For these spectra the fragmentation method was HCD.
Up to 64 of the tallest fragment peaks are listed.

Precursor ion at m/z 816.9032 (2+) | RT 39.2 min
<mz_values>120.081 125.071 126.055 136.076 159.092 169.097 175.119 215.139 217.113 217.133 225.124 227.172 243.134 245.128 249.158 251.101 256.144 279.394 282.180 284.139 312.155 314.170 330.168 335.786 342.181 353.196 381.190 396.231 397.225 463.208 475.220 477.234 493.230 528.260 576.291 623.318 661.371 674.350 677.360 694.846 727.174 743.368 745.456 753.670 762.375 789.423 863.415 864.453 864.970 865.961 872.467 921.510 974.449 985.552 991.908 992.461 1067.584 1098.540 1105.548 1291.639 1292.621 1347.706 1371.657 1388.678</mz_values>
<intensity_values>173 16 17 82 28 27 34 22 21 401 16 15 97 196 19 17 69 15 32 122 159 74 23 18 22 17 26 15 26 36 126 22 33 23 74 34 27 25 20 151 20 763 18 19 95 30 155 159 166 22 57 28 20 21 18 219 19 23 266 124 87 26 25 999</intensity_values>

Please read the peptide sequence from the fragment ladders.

Precursor at m/z 816.9032 and 2+, hence neutral mass 1631.792 Da.

Reading the y ions from the C-terminus, with water plus a proton (19.018) as the start:
y1 175.119: +156.101 = R
y3 463.208: +288.089 = a gap that may be C(+57.02) + Q (this step gives no order)
y4 576.291: +113.083 = L/I
y5 762.375: +186.084 = W
y6 863.415: +101.040 = T
y7 992.461: +129.046 = E
y8 1105.548: +113.087 = L/I
y10 1388.678: +283.130 = a gap that may be P + W (this step gives no order)
The last y ion falls 244.12 short of MH+, which corresponds to a gap that may be F + P, or L/I + M (this step gives no order)

The b ions, taken from the N-terminus, build up from a proton (1.007):
b2 245.128: +244.121 = a gap that may be F + P, or L/I + M (this step gives no order)
b3 342.181: +97.053 = P
b4 528.260: +186.079 = W

What the steps support is <244.121>PWLETWL<288.089>R; they leave the rest open. Each L may be isoleucine.

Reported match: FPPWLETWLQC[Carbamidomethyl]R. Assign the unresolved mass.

244.121: FP, 244.121 by calculation
288.089: QC[Carbamidomethyl], 288.089 by calculation
Calculated mass 1631.792 Da; observed 1631.792 Da.

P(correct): 99%
Peak labels: immonium F = 120.081, immonium W = 159.092, y1 = 175.119, internal-LE-CO = 215.139, a2 = 217.133, internal-LE-H2O = 225.124, internal-LE = 243.134, b2 = 245.128, internal-PW-CO = 256.144, internal-PW = 284.139, b3 = 342.181, internal-PPW = 381.190, internal-PWL = 397.225, y3 = 463.208, b4 = 528.260, y4 = 576.291, internal-PPWLE = 623.318, y10^2+ = 694.846, y11^2+ = 743.368, y5 = 762.375, y6 = 863.415, y7-H2O = 974.449, y7 = 992.461, y8 = 1105.548, y10-NH3 = 1371.657, y10 = 1388.678